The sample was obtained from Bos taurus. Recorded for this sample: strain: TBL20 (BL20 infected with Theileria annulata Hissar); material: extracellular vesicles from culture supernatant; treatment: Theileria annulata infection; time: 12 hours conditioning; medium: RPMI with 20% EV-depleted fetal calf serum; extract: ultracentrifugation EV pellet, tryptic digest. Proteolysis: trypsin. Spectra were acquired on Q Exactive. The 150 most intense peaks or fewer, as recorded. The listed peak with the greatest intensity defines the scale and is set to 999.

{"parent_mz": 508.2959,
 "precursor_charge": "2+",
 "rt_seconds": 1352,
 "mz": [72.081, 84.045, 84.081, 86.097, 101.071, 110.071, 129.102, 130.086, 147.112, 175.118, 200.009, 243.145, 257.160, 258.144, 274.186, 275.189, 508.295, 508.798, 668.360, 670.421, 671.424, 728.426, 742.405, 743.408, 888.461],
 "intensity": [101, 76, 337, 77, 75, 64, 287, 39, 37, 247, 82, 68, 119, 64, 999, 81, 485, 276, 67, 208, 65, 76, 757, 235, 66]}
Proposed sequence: KEKNELVR
Reliability: 85%
Close rivals: another sequence or form (confidence 15%)
Modified residues: none
Calculated mass: 1014.5822 Da
Precursor error: -4.9 ppm
Matched intensity: 79%
Bond coverage: 3 of 7
Residues the ladder does not order: K1-E2, K3-L6
Peak labels: 274.19: y2; 742.41: b6; 508.30: p++; 84.08: imm. K-NH3; 508.80: p++ isotope; 175.12: y1; 743.41: b6 isotope; 257.16: y2-NH3; 72.08: imm. V; 275.19: y2 isotope; 86.10: imm. L/I; 84.05: imm. E-H2O; 243.15: int. KN; 258.14: b2